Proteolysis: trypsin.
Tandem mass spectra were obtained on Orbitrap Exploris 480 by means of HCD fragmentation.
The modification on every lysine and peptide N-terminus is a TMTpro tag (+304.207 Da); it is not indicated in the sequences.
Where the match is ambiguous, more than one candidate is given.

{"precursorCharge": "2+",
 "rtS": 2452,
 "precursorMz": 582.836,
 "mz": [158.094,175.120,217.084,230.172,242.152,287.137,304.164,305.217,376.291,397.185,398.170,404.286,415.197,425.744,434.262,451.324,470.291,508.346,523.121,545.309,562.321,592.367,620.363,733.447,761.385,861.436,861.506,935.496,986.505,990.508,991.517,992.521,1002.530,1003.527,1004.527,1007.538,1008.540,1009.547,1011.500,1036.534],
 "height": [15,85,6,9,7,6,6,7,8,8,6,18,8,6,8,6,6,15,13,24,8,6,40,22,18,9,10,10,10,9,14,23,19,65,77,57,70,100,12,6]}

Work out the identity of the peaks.
175.120 y1; 304.164 y2; 545.309 y4; 434.262 b1; 620.363 b3; 733.447 b4; 861.506 b5; 158.094 y1-NH3; 287.137 y2-NH3; 415.197 y3-NH3; 592.367 a3; 305.217 tag ion

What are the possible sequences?
1. ESVIQER	probable, 95%

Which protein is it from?
DNA-directed RNA polymerase III subunit RPC3 (Polr3c, Q9D483), residues 350 to 356 (not unique: other genes encoding it, 1).

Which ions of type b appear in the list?
b1, b3, b4 and b5.

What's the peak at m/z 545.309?
m/z 545.309 is labelled y4, which refers to the last 4 residues (IQER), charge 1+.